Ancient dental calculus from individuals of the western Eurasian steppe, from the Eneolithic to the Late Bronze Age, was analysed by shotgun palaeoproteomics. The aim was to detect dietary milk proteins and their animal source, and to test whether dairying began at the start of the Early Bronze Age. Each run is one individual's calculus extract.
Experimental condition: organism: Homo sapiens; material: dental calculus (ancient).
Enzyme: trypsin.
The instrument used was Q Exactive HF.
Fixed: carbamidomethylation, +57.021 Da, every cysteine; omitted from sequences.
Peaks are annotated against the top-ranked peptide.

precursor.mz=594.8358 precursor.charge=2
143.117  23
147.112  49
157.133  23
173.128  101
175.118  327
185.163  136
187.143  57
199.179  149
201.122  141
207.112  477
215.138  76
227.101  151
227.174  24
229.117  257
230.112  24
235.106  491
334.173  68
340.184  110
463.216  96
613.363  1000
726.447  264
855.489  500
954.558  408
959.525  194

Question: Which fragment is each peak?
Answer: y1 +R (175.118); y5 (613.363); y6 +I (726.447); y7 +E (855.489); y8 +V (954.558); b2 +AY (235.106); b3 +V (334.173); b4 +E (463.216); a2 (207.112); int. VE-CO (201.122); int. PE (227.101); int. VE (229.117); int. EIP (340.184)

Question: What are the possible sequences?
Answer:
  AYVEIPEIVR, probability 0.99

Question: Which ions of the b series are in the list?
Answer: b2, b3 and b4.